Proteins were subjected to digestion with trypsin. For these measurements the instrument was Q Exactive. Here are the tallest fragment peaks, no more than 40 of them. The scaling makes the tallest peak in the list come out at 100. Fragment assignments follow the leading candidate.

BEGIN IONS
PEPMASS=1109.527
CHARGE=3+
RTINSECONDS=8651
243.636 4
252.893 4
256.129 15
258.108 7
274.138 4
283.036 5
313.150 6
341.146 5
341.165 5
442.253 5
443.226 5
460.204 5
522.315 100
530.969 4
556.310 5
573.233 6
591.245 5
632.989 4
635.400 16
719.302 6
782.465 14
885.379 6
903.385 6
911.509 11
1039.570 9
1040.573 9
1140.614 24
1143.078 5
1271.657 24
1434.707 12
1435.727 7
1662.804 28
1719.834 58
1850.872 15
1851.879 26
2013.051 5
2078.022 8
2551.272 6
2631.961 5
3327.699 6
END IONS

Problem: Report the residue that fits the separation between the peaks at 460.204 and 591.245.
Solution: The gap comes to 131.041. The residue that fits is methionine (M), residue mass 131.040.

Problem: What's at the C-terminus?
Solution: Arginine [R].

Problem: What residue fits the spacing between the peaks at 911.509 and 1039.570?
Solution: The two peaks differ by 128.061; this matches glutamine (Q), residue mass 128.059.

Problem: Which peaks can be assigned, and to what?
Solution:
| m/z | ion |
|---|---|
| 522.315 | y4 |
| 1719.834 | y14 |
| 1662.804 | y13 |
| 1851.879 | y15 M+1 |
| 1271.657 | y10 |
| 1140.614 | y9 |
| 635.400 | y5 |
| 1850.872 | y15 |
| 256.129 | b3-H2O |
| 782.465 | y6 |
| 1434.707 | y11 |
| 911.509 | y7 |
| 1040.573 | y8 M+1 |
| 1039.570 | y8 |
| 258.108 | internal QE |
| 903.385 | b9-H2O |
| 573.233 | b6-H2O |
| 719.302 | b7 |
| 460.204 | b5 |
| 591.245 | b6 |
| 443.226 | internal LNTN |
| 274.138 | b3 |

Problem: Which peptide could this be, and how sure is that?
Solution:
#1 TTAEGMQTTLNTNLMGPMYMTQEFLPHLR, high

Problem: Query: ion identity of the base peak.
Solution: m/z 522.315 is labelled y4, which refers to the last 4 residues (PHLR), charge 1+.

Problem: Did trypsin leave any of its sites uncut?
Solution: The peptide contains none.